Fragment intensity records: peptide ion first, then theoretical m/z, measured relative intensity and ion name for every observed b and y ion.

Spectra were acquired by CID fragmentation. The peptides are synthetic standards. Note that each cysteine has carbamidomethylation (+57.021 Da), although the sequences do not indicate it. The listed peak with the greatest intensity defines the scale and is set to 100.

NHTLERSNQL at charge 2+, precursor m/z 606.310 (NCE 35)
<peaks>
1. 252.109 | 51 = b2
2. 260.160 | 2 = y2
3. 298.145 | 1 = b5^2
4. 309.172 | 1 = y5^2
5. 353.157 | 13 = b3
6. 374.203 | 1 = y3
7. 419.712 | 2 = b7^2
8. 430.235 | 1 = y7^2
9. 461.235 | 1 = y4
10. 466.241 | 7 = b4
11. 476.733 | 7 = b8^2
12. 540.763 | 100 = b9^2
13. 549.289 | 26 = y9^2
14. 595.283 | 8 = b5
15. 617.337 | 14 = y5
16. 746.379 | 28 = y6
17. 751.385 | 6 = b6
18. 838.417 | 4 = b7
19. 859.463 | 43 = y7
20. 952.460 | 8 = b8
21. 960.511 | 77 = y8
22. 1080.518 | 1 = b9
</peaks>

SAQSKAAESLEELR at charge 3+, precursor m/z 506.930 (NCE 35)
<peaks>
1. 159.076 | 6 = b2
2. 175.119 | 5 = y1
3. 209.126 | 1 = y3^2
4. 273.648 | 2 = y4^2
5. 287.135 | 3 = b3
6. 287.153 | 3 = b6^2
7. 288.203 | 11 = y2
8. 322.672 | 2 = b7^2
9. 330.190 | 9 = y5^2
10. 373.706 | 21 = y6^2
11. 374.167 | 21 = b4
12. 387.193 | 9 = b8^2
13. 417.246 | 23 = y3
14. 430.709 | 15 = b9^2
15. 438.227 | 4 = y7^2
16. 487.251 | 53 = b10^2
17. 502.262 | 1 = b5
18. 546.288 | 89 = y4
19. 551.772 | 9 = b11^2
20. 573.299 | 6 = b6
21. 573.312 | 6 = y10^2
22. 616.828 | 47 = y11^2
23. 644.336 | 7 = b7
24. 659.372 | 15 = y5
25. 672.836 | 14 = b13^2
26. 680.857 | 100 = y12^2
27. 716.376 | 2 = y13^2
28. 746.404 | 14 = y6
29. 773.379 | 11 = b8
30. 860.411 | 9 = b9
31. 875.447 | 2 = y7
32. 946.484 | 1 = y8
33. 973.495 | 2 = b10
34. 1017.521 | 1 = y9
35. 1102.537 | 1 = b11
36. 1145.616 | 1 = y10
37. 1231.580 | 1 = b12
</peaks>

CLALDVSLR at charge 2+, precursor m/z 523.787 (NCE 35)
<peaks>
1. 175.119 | 26 = y1
2. 274.122 | 2 = b2
3. 288.203 | 67 = y2
4. 295.169 | 2 = y5^2
5. 345.159 | 4 = b3
6. 351.711 | 7 = y6^2
7. 375.235 | 100 = y3
8. 387.229 | 18 = y7^2
9. 474.303 | 78 = y4
10. 573.270 | 17 = b5
11. 589.330 | 45 = y5
12. 672.339 | 38 = b6
13. 702.414 | 37 = y6
14. 759.371 | 22 = b7
15. 773.452 | 77 = y7
16. 872.455 | 12 = b8
17. 886.536 | 1 = y8
</peaks>

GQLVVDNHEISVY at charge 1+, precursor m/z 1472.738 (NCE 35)
<peaks>
1. 497.308 | 3 = b5
2. 610.308 | 5 = y5
3. 612.335 | 1 = b6
4. 726.378 | 2 = b7
5. 747.367 | 11 = y6
6. 861.410 | 10 = y7
7. 863.437 | 26 = b8
8. 976.437 | 46 = y8
9. 992.480 | 73 = b9
10. 1075.505 | 5 = y9
11. 1105.564 | 100 = b10
12. 1174.574 | 23 = y10
13. 1192.596 | 23 = b11
14. 1287.658 | 2 = y11
15. 1291.664 | 54 = b12
16. 1415.717 | 1 = y12
</peaks>

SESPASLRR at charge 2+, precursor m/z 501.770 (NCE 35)
<peaks>
1. 175.119 | 6 = y1
2. 217.082 | 5 = b2
3. 266.172 | 1 = y4^2
4. 301.690 | 1 = y5^2
5. 304.114 | 2 = b3
6. 331.220 | 1 = y2
7. 350.217 | 15 = y6^2
8. 393.733 | 100 = y7^2
9. 401.167 | 1 = b4
10. 444.304 | 5 = y3
11. 458.254 | 2 = y8^2
12. 472.204 | 1 = b5
13. 531.336 | 2 = y4
14. 559.236 | 1 = b6
15. 602.373 | 1 = y5
16. 672.320 | 1 = b7
17. 699.426 | 3 = y6
18. 786.458 | 1 = y7
19. 828.421 | 9 = b8
20. 915.501 | 1 = y8
</peaks>

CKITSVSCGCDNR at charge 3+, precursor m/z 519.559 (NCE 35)
<peaks>
1. 175.119 | 4 = y1
2. 252.136 | 1 = b4^2
3. 282.613 | 7 = y4^2
4. 289.133 | 18 = b2
5. 289.162 | 18 = y2
6. 295.652 | 1 = b5^2
7. 311.124 | 12 = y5^2
8. 345.186 | 21 = b6^2
9. 388.702 | 23 = b7^2
10. 391.139 | 65 = y6^2
11. 402.217 | 3 = b3
12. 404.189 | 18 = y3
13. 434.655 | 87 = y7^2
14. 468.717 | 27 = b8^2
15. 484.190 | 20 = y8^2
16. 497.228 | 24 = b9^2
17. 503.265 | 12 = b4
18. 564.219 | 24 = y4
19. 577.244 | 10 = b10^2
20. 578.229 | 5 = y10^2
21. 590.297 | 13 = b5
22. 621.241 | 100 = y5
23. 634.757 | 16 = b11^2
24. 634.772 | 16 = y11^2
25. 689.365 | 67 = b6
26. 691.779 | 10 = b12^2
27. 776.397 | 31 = b7
28. 781.272 | 35 = y6
29. 868.304 | 32 = y7
30. 936.428 | 5 = b8
31. 967.372 | 1 = y8
32. 993.449 | 2 = b9
</peaks>

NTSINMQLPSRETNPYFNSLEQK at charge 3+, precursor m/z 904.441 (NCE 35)
<peaks>
1. 275.171 | 1 = y2
2. 303.130 | 1 = b3
3. 404.214 | 2 = y3
4. 416.214 | 2 = b4
5. 433.224 | 3 = y7^2
6. 517.298 | 1 = y4
7. 530.257 | 5 = b5
8. 563.282 | 22 = y9^2
9. 604.330 | 3 = y5
10. 620.304 | 6 = y10^2
11. 621.817 | 2 = b11^2
12. 661.297 | 11 = b6
13. 670.828 | 1 = y11^2
14. 686.338 | 11 = b12^2
15. 718.373 | 12 = y6
16. 735.349 | 1 = y12^2
17. 736.862 | 9 = b13^2
18. 789.356 | 6 = b7
19. 793.883 | 21 = b14^2
20. 813.400 | 11 = y13^2
21. 842.410 | 4 = b15^2
22. 856.916 | 4 = y14^2
23. 865.441 | 17 = y7
24. 923.941 | 4 = b16^2
25. 961.984 | 43 = y16^2
26. 997.475 | 7 = b17^2
27. 1026.013 | 32 = y17^2
28. 1028.505 | 23 = y8
29. 1086.525 | 1 = b10
30. 1091.533 | 26 = y18^2
31. 1098.013 | 3 = b19^2
32. 1125.557 | 54 = y9
33. 1148.555 | 100 = y19^2
34. 1154.555 | 2 = b20^2
35. 1205.097 | 29 = y20^2
36. 1219.076 | 4 = b21^2
37. 1239.600 | 20 = y10
38. 1242.626 | 3 = b11
39. 1248.613 | 75 = y21^2
40. 1283.106 | 2 = b22^2
41. 1340.648 | 4 = y11
42. 1371.669 | 1 = b12
43. 1469.691 | 2 = y12
44. 1472.716 | 3 = b13
45. 1586.759 | 7 = b14
</peaks>

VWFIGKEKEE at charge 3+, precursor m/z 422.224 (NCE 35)
<peaks>
1. 148.060 | 1 = y1
2. 267.624 | 1 = y4^2
3. 277.103 | 1 = y2
4. 286.155 | 13 = b2
5. 331.671 | 1 = y5^2
6. 360.182 | 2 = y6^2
7. 366.216 | 1 = b6^2
8. 405.198 | 1 = y3
9. 416.724 | 3 = y7^2
10. 433.223 | 1 = b3
11. 490.258 | 100 = y8^2
12. 494.784 | 1 = b8^2
13. 534.241 | 1 = y4
14. 546.307 | 1 = b4
15. 559.306 | 1 = b9^2
16. 583.298 | 48 = y9^2
17. 603.329 | 1 = b5
18. 662.336 | 1 = y5
19. 719.357 | 3 = y6
20. 731.424 | 1 = b6
21. 832.441 | 1 = y7
22. 860.466 | 1 = b7
23. 979.509 | 1 = y8
</peaks>

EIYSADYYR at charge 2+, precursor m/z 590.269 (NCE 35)
<peaks>
1. 175.119 | 5 = y1
2. 243.134 | 11 = b2
3. 338.182 | 39 = y2
4. 344.158 | 1 = y5^2
5. 406.197 | 4 = b3
6. 469.206 | 91 = y7^2
7. 493.229 | 3 = b4
8. 501.246 | 37 = y3
9. 525.748 | 1 = y8^2
10. 564.266 | 4 = b5
11. 616.273 | 100 = y4
12. 679.293 | 2 = b6
13. 687.310 | 64 = y5
14. 774.342 | 88 = y6
15. 842.357 | 2 = b7
16. 937.405 | 62 = y7
17. 1005.420 | 1 = b8
18. 1050.489 | 1 = y8
</peaks>

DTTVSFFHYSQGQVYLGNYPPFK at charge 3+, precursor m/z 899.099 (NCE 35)
<peaks>
1. 294.181 | 3 = y2
2. 318.130 | 1 = b3
3. 326.179 | 2 = y5^2
4. 383.200 | 2 = y6^2
5. 391.234 | 3 = y3
6. 417.198 | 2 = b4
7. 468.217 | 3 = b8^2
8. 468.253 | 3 = y8^2
9. 488.287 | 29 = y4
10. 504.230 | 2 = b5
11. 549.748 | 4 = b9^2
12. 549.785 | 4 = y9^2
13. 593.264 | 2 = b10^2
14. 599.319 | 6 = y10^2
15. 651.298 | 7 = b6
16. 651.350 | 7 = y5
17. 657.293 | 8 = b11^2
18. 663.348 | 4 = y11^2
19. 691.859 | 5 = y12^2
20. 749.833 | 14 = b13^2
21. 755.888 | 7 = y13^2
22. 765.393 | 11 = y6
23. 798.367 | 8 = b7
24. 799.368 | 44 = b14^2
25. 799.404 | 44 = y14^2
26. 822.414 | 42 = y7
27. 935.426 | 17 = b8
28. 935.499 | 17 = y8
29. 937.441 | 33 = b16^2
30. 949.465 | 4 = y16^2
31. 965.952 | 11 = b17^2
32. 1022.974 | 14 = b18^2
33. 1022.999 | 14 = y17^2
34. 1096.534 | 13 = y18^2
35. 1098.489 | 31 = b9
36. 1098.562 | 31 = y9
37. 1104.505 | 100 = b19^2
38. 1140.050 | 13 = y19^2
39. 1153.032 | 6 = b20^2
40. 1185.521 | 3 = b10
41. 1189.584 | 5 = y20^2
42. 1197.630 | 10 = y10
43. 1201.558 | 3 = b21^2
44. 1240.108 | 2 = y21^2
45. 1275.092 | 18 = b22^2
46. 1290.632 | 1 = y22^2
47. 1313.580 | 3 = b11
48. 1325.689 | 1 = y11
49. 1370.601 | 1 = b12
50. 1382.710 | 3 = y12
51. 1498.660 | 1 = b13
52. 1597.728 | 1 = b14
53. 1597.801 | 1 = y14
54. 1760.792 | 1 = b15
55. 1760.864 | 1 = y15
56. 1873.875 | 1 = b16
</peaks>

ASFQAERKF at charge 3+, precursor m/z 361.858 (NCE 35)
<peaks>
1. 147.594 | 1 = y2^2
2. 159.076 | 14 = b2
3. 166.086 | 9 = y1
4. 225.645 | 2 = y3^2
5. 290.166 | 1 = y4^2
6. 294.181 | 1 = y2
7. 306.145 | 2 = b3
8. 389.714 | 7 = y6^2
9. 434.203 | 1 = b4
10. 450.282 | 2 = y3
11. 459.743 | 3 = b8^2
12. 463.248 | 100 = y7^2
13. 505.241 | 1 = b5
14. 506.764 | 33 = y8^2
15. 579.325 | 1 = y4
16. 634.283 | 1 = b6
17. 650.362 | 1 = y5
18. 778.421 | 1 = y6
19. 790.384 | 1 = b7
</peaks>